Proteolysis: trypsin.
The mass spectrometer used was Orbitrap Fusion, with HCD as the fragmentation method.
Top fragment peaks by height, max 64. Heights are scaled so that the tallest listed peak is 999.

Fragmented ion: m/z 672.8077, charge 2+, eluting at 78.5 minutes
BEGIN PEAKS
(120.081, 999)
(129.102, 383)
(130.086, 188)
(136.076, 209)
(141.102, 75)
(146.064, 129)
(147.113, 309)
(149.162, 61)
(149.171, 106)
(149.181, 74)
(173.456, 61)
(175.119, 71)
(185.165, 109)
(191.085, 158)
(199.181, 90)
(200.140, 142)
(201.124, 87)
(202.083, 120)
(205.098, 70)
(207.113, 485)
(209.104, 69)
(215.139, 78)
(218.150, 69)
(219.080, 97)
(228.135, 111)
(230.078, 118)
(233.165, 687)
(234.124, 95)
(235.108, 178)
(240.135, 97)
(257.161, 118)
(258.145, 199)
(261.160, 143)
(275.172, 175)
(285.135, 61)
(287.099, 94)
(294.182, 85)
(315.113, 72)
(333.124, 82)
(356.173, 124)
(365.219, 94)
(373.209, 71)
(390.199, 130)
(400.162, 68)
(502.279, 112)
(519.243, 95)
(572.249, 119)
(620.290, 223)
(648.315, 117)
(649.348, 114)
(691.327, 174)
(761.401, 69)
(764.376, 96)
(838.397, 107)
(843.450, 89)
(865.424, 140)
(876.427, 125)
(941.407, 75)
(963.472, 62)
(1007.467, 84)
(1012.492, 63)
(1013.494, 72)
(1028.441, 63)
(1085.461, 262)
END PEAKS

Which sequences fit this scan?
1) MSNFTDFHAFK	99%

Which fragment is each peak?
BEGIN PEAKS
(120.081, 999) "F immonium"
(129.102, 383) "y1-H2O"
(130.086, 188) "y1-NH3"
(136.076, 209) "unknown"
(141.102, 75) "unknown"
(146.064, 129) "unknown"
(147.113, 309) "y1"
(149.162, 61) "unknown"
(149.171, 106) "unknown"
(149.181, 74) "unknown"
(173.456, 61) "unknown"
(175.119, 71) "unknown"
(185.165, 109) "unknown"
(191.085, 158) "a2"
(199.181, 90) "unknown"
(200.140, 142) "unknown"
(201.124, 87) "unknown"
(202.083, 120) "unknown"
(205.098, 70) "unknown"
(207.113, 485) "unknown"
(209.104, 69) "unknown"
(215.139, 78) "unknown"
(218.150, 69) "unknown"
(219.080, 97) "b2"
(228.135, 111) "unknown"
(230.078, 118) "unknown"
(233.165, 687) "unknown"
(234.124, 95) "unknown"
(235.108, 178) "unknown"
(240.135, 97) "unknown"
(257.161, 118) "unknown"
(258.145, 199) "unknown"
(261.160, 143) "unknown"
(275.172, 175) "unknown"
(285.135, 61) "unknown"
(287.099, 94) "unknown"
(294.182, 85) "y2"
(315.113, 72) "b3-H2O"
(333.124, 82) "b3"
(356.173, 124) "internal-FHA"
(365.219, 94) "y3"
(373.209, 71) "unknown"
(390.199, 130) "unknown"
(400.162, 68) "internal-DFH"
(502.279, 112) "y4"
(519.243, 95) "unknown"
(572.249, 119) "unknown"
(620.290, 223) "unknown"
(648.315, 117) "unknown"
(649.348, 114) "y5"
(691.327, 174) "unknown"
(761.401, 69) "unknown"
(764.376, 96) "y6"
(838.397, 107) "unknown"
(843.450, 89) "unknown"
(865.424, 140) "y7"
(876.427, 125) "unknown"
(941.407, 75) "unknown"
(963.472, 62) "unknown"
(1007.467, 84) "unknown"
(1012.492, 63) "y8"
(1013.494, 72) "y8 M+1"
(1028.441, 63) "unknown"
(1085.461, 262) "unknown"
END PEAKS

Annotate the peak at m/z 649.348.
At m/z 649.348 the ion is y5, which denotes the last 5 residues (FHAFK), charge 1+.

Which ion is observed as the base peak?
For m/z 120.081, the assignment is F immonium: the immonium ion of phenylalanine.

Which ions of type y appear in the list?
y1, y2, y3, y4, y5, y6, y7 and y8.

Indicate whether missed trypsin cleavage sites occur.
No site was missed.